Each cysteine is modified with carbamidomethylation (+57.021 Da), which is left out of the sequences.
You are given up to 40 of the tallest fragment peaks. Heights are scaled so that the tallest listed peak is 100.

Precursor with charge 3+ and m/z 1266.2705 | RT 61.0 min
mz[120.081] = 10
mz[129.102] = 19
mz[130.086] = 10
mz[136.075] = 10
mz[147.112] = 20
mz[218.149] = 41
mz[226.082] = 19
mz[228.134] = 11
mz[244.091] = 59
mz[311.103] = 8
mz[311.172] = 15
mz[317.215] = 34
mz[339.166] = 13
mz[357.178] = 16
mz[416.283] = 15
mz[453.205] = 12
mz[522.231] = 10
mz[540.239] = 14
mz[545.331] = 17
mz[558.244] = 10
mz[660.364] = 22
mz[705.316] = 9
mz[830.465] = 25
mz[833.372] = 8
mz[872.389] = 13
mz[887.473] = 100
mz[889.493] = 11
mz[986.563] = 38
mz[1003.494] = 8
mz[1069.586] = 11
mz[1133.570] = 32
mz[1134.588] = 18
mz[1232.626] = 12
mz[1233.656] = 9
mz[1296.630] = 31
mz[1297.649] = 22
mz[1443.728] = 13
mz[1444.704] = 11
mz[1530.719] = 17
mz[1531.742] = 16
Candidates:
  ENINSFQGLLDGKYDDLSEQSFYM[+15.9949]VGGIDEVVAK, 99%
PTMs: oxidation on M24
Elemental formula: C167H254N40O59S
Calculated monoisotopic mass: 3795.7826 Da
Intensity explained: 84%
Cleavages seen: 19 of 33
Observed mass: 3795.790 Da
Fragment ions: 887.473 = y9; 244.091 = b2; 218.149 = y2; 986.563 = y10; 317.215 = y3; 1133.570 = y11; 1296.630 = y12; 830.465 = y8; 660.364 = y6; 147.112 = y1; 226.082 = b2-H2O; 129.102 = y1-H2O; 545.331 = y5; 1530.719 = y14; 357.178 = b3; 416.283 = y4; 540.239 = b5-H2O; 872.389 = b8-H2O; 339.166 = b3-H2O; 1443.728 = y13; 453.205 = b4-H2O; 1069.586 = y11-CH4SO; 228.134 = NI internal; 120.081 = imm. F; 136.075 = imm. Y; 130.086 = y1-NH3; 558.244 = b5; 705.316 = b6; 1003.494 = b9; 311.103 = YM[+15.9949] internal; 833.372 = b7

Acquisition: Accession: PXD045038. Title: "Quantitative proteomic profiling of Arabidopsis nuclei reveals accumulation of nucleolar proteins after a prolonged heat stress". Sample from Arabidopsis thaliana. Conditions of this sample: strain: Col-0; material: seedling nuclei; time: 15-day-old seedlings; medium: MS medium with 1% sucrose; extract: nuclear protein extract. The proteins underwent trypsin digestion. Spectra from Q Exactive Plus.